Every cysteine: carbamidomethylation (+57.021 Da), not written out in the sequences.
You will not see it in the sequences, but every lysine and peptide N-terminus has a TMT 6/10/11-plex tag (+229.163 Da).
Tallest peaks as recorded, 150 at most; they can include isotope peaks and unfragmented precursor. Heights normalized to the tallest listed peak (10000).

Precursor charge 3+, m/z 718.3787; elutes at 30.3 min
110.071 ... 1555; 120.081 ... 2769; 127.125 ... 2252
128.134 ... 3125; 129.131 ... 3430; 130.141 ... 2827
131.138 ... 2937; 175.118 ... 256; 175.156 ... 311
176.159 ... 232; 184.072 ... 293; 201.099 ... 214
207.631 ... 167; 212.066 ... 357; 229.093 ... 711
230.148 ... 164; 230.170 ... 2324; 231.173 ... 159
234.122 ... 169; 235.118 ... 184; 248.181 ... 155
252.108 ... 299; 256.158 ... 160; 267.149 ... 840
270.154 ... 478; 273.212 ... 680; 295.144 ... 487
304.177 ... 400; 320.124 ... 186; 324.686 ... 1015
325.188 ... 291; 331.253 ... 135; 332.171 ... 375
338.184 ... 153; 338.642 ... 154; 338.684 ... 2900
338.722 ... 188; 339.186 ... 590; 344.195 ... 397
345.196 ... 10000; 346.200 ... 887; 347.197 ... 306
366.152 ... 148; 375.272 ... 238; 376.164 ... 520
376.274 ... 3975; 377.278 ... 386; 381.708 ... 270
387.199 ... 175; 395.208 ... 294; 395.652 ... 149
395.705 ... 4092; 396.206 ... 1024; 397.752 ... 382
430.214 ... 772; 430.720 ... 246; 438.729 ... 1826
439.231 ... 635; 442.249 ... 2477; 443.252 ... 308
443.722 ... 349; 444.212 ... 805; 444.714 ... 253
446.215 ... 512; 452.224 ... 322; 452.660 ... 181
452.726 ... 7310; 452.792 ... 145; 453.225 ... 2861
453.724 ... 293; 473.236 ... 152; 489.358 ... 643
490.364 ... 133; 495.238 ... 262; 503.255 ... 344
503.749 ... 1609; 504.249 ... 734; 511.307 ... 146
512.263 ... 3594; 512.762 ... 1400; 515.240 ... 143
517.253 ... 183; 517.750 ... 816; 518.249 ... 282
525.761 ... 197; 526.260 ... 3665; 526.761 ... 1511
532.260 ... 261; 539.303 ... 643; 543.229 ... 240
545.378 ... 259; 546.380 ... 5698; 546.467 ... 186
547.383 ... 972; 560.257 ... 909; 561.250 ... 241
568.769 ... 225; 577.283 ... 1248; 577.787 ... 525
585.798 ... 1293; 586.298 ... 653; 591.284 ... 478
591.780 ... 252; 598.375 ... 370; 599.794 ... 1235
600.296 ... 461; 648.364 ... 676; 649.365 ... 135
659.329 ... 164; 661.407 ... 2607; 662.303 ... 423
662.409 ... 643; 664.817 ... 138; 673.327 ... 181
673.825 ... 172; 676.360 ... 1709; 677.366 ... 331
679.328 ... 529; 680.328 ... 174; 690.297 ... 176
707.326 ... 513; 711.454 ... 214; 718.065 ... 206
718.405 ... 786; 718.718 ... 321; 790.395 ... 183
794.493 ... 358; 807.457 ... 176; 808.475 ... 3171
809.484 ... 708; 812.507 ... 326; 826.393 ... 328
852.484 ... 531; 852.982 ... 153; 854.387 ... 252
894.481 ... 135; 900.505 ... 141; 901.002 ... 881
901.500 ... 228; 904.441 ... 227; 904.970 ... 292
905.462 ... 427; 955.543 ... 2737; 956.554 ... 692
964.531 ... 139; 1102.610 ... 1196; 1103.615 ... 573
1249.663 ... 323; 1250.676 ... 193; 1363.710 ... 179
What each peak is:
- y1, 376.274
- y2, 489.358
- y3, 546.380
- y4, 661.407
- y5, 808.475
- y6, 955.543
- y7, 1102.610
- y9, 1363.710
- y13^2, 904.970
- b1, 345.196
- b2, 442.249
- b3, 539.303
- b4, 676.360
- b4^2, 338.684
- b5, 790.395
- b5^2, 395.705
- b6, 904.441
- b6^2, 452.726
- b7^2, 526.260
- b8^2, 599.794
- b9^2, 673.327
- b6-H2O^2, 443.722
- b6-NH3^2, 444.212
- b7-H2O^2, 517.253
- b7-NH3^2, 517.750
- b8-NH3^2, 591.284
- b9-NH3^2, 664.817
- a3, 511.307
- a4, 648.364
- int. NN-CO, 201.099
- int. NN, 229.093
- int. PH, 235.118
- int. HN, 252.108
- int. FF-CO, 267.149
- int. FF, 295.144
- int. FDG, 320.124
- int. PPH, 332.171
- int. HNN, 366.152
- int. PPHN, 446.215
- int. PPHNN, 560.257
- int. PPHNNF, 707.326
- immonium H, 110.071
- immonium F, 120.081
- tag ion, 230.170
- tag reporter, 127.125
- tag reporter, 128.134
- tag reporter, 129.131
- tag reporter, 130.141
- tag reporter, 131.138
- tag ion M+1, 231.173
- b4^2 M+1, 339.186
- b1 M+1, 346.200
- y1 M+1, 377.278
- b5^2 M+1, 396.206
- b2 M+1, 443.252
- b6-NH3^2 M+1, 444.714
- b6^2 M+1, 453.225
- b6^2 M+2, 453.724
- y2 M+1, 490.364
- b7-NH3^2 M+1, 518.249
- b7^2 M+1, 526.761
- y3 M+1, 547.383
- b8^2 M+1, 600.296
- a4 M+1, 649.365
- y4 M+1, 662.409
- b9^2 M+1, 673.825
- b4 M+1, 677.366
- y5 M+1, 809.484
- y6 M+1, 956.554
- y7 M+1, 1103.615
Candidate: DPPHNNFFFFDGIK, 99%
Molecular formula: C98[13C]8H147N21[15N]2O25
Precursor error: -0.2 ppm
Share of listed intensity explained: 74%
Cleavages seen: 13 of 13
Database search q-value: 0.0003
Source protein: SUMO-activating enzyme subunit 1 (CCDC9, A0A8V0Y7K7)
Residues: 321-334

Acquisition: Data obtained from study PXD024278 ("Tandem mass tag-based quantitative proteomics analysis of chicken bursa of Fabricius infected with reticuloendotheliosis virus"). The specimen is from Gallus gallus. Sample conditions: strain: specific-pathogen-free chicken; material: bursa of Fabricius; fraction: 5. Digestion enzyme: trypsin. The measurements used Q Exactive Plus as the mass spectrometer and HCD for fragmentation.